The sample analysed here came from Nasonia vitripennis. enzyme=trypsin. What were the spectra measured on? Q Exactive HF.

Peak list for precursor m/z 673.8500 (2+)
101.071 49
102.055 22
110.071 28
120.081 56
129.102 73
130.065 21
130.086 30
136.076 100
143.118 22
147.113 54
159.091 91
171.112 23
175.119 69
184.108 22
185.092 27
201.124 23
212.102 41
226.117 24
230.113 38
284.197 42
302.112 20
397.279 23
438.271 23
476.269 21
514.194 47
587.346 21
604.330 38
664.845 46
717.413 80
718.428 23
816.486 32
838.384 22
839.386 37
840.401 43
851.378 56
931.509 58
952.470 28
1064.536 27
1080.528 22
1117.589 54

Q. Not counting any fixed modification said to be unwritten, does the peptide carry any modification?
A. None.

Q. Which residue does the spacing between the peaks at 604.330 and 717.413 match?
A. Measured gap 113.083 versus residue mass 113.084: a match to leucine or isoleucine (L/I).

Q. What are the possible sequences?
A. QTWDVLQETVK (prob. 99%)

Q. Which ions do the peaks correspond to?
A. a1+ at 101.071; immonium E at 102.055; y1-H2O+ at 129.102; y1-NH3+ at 130.086; y1+ at 147.113; immonium W at 159.091; internal-TV at 201.124; b2-H2O+ at 212.102; b2+ at 230.113; internal-WD at 302.112; y4+ at 476.269; b4-NH3+ at 514.194; y5+ at 604.330; precursor-H2O++ at 664.845; y6+ at 717.413; y7+ at 816.486; y8+ at 931.509; y9+ at 1117.589